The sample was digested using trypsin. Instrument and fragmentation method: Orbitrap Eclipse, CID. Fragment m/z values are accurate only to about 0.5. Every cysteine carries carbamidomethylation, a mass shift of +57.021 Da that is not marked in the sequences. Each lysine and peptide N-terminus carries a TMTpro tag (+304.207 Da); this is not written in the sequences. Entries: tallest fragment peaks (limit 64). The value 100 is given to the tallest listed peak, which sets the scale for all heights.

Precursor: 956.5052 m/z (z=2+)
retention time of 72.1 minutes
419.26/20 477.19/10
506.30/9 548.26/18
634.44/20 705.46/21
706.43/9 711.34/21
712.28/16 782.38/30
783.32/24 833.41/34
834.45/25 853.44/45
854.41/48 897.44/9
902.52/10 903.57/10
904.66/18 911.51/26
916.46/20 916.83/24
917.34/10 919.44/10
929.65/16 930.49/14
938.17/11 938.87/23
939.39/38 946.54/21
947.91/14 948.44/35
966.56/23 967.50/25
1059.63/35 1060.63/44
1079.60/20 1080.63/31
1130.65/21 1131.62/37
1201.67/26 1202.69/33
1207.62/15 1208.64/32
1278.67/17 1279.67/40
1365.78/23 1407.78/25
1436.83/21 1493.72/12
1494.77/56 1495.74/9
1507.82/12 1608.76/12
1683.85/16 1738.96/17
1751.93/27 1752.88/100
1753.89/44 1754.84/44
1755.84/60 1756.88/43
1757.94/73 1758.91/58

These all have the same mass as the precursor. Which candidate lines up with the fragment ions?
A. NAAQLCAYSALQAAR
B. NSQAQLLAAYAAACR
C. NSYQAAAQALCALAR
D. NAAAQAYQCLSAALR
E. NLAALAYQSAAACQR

B, that is, NSQAQLLAAYAAACR.

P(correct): 99%
Fragment ions:
419.26	b_1
477.19	y_4
506.30	b_2
548.26	y_5
634.44	b_3
705.46	b_4
706.43	b_4 isotope
711.34	y_6
782.38	y_7
833.41	b_5
853.44	y_8
929.65	b_6-NH3
946.54	b_6
966.56	y_9
1059.63	b_7
1079.60	y_10
1130.65	b_8
1201.67	b_9
1207.62	y_11
1278.67	y_12
1407.78	a_11
1493.72	y_14